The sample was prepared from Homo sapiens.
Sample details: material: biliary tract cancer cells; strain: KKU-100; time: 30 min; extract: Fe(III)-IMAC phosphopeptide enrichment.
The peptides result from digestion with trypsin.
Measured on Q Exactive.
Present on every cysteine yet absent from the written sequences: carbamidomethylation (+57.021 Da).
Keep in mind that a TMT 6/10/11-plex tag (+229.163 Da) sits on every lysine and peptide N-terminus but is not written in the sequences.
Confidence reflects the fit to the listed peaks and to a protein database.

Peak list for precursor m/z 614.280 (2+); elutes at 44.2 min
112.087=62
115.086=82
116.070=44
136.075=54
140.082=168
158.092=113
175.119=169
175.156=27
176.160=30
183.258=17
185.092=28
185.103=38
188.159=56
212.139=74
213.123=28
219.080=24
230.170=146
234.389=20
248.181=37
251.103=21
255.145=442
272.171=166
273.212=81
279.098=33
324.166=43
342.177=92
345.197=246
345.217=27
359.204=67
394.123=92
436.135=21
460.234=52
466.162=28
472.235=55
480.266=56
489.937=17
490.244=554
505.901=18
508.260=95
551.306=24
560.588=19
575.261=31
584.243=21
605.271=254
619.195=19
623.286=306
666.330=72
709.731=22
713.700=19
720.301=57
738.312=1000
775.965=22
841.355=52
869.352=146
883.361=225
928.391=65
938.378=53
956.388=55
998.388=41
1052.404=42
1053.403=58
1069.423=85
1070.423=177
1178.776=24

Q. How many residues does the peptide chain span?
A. It contains 8 residues.

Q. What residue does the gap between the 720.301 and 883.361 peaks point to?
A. Taking the difference yields 163.060, in agreement with tyrosine (Y), residue mass 163.063.

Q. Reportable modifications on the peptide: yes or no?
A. None to report.

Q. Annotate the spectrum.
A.
* 112.087 = imm(R-17)
* 136.075 = imm(Y)
* 158.092 = y(1)-17
* 175.119 = y(1)
* 185.092 = SP internal
* 219.080 = MS internal
* 230.170 = intact tag
* 251.103 = YD-28 internal
* 255.145 = y(2)-17
* 272.171 = y(2)
* 279.098 = YD internal
* 342.177 = y(3)-17
* 345.197 = b(1)
* 359.204 = y(3)
* 394.123 = YDD internal
* 472.235 = y(4)-18
* 480.266 = a(2)
* 490.244 = y(4)
* 508.260 = b(2)
* 605.271 = y(5)
* 623.286 = b(3)
* 720.301 = y(6)
* 738.312 = b(4)
* 841.355 = a(5)
* 869.352 = b(5)
* 883.361 = y(7)
* 928.391 = a(6)
* 938.378 = b(6)-18
* 956.388 = b(6)

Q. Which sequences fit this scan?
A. {"DYDDMSPR": "99%"}

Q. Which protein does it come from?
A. Heterogeneous nuclear ribonucleoprotein K (HNRNPK, P61978), residues 279 to 286.

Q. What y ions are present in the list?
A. y1, y2, y3, y4, y5, y6 and y7.

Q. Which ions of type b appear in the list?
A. b1, b2, b3, b4, b5 and b6.

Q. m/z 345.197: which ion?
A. The ion b(1) gives the peak at m/z 345.197; it corresponds to the first residue (D), charge 1+.